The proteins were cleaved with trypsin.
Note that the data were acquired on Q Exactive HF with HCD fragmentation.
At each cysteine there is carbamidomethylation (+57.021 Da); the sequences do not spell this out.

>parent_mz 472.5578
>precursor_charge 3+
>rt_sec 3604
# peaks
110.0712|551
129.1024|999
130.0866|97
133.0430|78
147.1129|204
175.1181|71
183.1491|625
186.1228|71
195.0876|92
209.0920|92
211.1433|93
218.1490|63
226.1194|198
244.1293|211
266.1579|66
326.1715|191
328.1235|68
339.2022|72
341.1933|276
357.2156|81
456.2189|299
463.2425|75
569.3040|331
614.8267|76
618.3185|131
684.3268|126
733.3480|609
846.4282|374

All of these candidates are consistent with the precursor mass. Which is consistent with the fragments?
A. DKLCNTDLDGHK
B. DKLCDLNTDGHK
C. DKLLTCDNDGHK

A, DKLCNTDLDGHK. Matched b and y ions per candidate: 7 for A, 5 for B and 5 for C.

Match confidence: 99%
Ion assignments: imm H 110.0712 | y1-H2O 129.1024 | y1-NH3 130.0866 | imm C(cam) 133.0430 | y1 147.1129 | b2-H2O 226.1194 | b2 244.1293 | b3-H2O 339.2022 | y3 341.1933 | b3 357.2156 | y4 456.2189 | y5 569.3040 | y6 684.3268